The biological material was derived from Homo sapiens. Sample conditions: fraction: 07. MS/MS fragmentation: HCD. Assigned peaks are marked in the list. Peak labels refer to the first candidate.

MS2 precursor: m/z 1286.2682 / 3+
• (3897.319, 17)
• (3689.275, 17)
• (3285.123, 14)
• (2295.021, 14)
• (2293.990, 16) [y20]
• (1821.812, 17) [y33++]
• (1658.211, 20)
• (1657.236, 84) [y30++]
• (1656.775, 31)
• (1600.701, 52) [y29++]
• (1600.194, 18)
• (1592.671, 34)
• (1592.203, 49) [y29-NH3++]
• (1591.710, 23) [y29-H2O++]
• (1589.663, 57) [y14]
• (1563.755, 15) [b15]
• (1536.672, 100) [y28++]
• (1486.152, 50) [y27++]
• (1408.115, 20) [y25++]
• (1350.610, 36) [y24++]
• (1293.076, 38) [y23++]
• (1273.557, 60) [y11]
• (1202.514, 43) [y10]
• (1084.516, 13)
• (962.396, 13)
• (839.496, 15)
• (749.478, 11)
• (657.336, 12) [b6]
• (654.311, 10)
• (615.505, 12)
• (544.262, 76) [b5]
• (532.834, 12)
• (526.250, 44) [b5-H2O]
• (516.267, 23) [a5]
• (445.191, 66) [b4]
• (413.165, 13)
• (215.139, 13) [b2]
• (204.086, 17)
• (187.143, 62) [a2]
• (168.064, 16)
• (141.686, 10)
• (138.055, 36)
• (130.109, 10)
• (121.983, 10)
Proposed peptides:
- TLDDVIQTGVDN(deam)PGHPYIMTVGC(cam)VAGDEESYEVFK, probability 90%
Mods: deamidation on N12 and carbamidomethylation on C23
Formula: C168H254N40O60S2
Calculated monoisotopic mass: 3855.7495 Da
Precursor mass error: +8.6 ppm
Explained intensity: 72%
Source protein: Creatine kinase B-type (CKB, P12277)
Residues: 52-86
Taxon: Homo sapiens
Precursor neutral mass: 3855.783 Da